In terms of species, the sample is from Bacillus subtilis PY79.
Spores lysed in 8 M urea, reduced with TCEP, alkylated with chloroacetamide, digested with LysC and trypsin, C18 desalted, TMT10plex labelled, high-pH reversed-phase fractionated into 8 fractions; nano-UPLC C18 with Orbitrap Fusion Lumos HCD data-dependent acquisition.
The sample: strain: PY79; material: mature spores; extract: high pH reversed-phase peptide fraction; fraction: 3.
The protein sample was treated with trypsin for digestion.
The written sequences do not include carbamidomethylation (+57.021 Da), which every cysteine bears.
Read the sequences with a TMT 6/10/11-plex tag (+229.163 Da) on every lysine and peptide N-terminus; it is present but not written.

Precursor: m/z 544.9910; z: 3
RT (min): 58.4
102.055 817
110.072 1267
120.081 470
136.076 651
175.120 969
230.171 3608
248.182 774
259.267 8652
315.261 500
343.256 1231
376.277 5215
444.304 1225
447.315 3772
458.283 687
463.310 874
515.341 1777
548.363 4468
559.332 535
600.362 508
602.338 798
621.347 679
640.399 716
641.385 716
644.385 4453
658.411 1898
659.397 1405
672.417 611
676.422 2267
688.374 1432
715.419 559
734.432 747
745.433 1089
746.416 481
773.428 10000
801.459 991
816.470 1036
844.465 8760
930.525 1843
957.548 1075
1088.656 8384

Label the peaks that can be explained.
376.277 = y1; 447.315 = y2; 548.363 = y3; 676.422 = y4; 343.256 = b1; 444.304 = b2; 515.341 = b3; 644.385 = b4; 773.428 = b5; 844.465 = b6; 957.548 = b7; 658.411 = y4-H2O; 659.397 = y4-NH3; 315.261 = a1; 745.433 = a5; 816.470 = a6; 102.055 = immonium E; 230.171 = tag ion

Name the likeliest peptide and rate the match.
{"LTAEEAIQTAK": "99%"}

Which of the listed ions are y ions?
y1, y2, y3 and y4.